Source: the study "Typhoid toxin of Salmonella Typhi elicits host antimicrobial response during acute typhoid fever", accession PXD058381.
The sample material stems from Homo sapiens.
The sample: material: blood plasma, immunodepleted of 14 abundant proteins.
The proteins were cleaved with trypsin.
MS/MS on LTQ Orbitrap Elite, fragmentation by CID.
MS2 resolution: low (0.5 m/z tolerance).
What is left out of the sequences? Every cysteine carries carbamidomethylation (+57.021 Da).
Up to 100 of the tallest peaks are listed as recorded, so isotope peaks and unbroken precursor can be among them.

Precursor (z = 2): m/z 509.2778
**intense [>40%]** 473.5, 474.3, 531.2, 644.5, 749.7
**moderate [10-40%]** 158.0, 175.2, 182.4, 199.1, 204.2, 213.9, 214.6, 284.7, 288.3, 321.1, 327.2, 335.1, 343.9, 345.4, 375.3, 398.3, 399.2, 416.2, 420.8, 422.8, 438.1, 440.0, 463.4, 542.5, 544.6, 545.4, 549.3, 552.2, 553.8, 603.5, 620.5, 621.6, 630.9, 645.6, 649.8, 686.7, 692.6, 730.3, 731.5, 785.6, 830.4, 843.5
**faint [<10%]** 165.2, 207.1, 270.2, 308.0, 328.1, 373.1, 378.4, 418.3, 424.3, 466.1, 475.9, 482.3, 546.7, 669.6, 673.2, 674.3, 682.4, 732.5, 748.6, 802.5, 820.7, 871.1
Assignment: [+27.9949]-VAAGAFQGLR
ID confidence: 90%
Modified residues: formylation on the N-terminus
Theoretical neutral mass: 1016.5403 Da
Backbone bonds with an ion: 8 of 9
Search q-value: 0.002
Protein: Leucine-rich alpha-2-glycoprotein (LRG1, P02750)
Taxon: Homo sapiens
Measured neutral mass: 1016.541 Da
Order not shown by the fragments: V1-A2
Identified fragments: 175.2 y1+; 199.1 b2+; 288.3 y2+; 327.2 b4+; 345.4 y3+; 398.3 b5+; 473.5 y4+; 545.4 b6+; 620.5 y5+; 674.3 y6-NH3+; 730.3 b8+; 748.6 y7+; 802.5 y8-NH3+; 843.5 b9+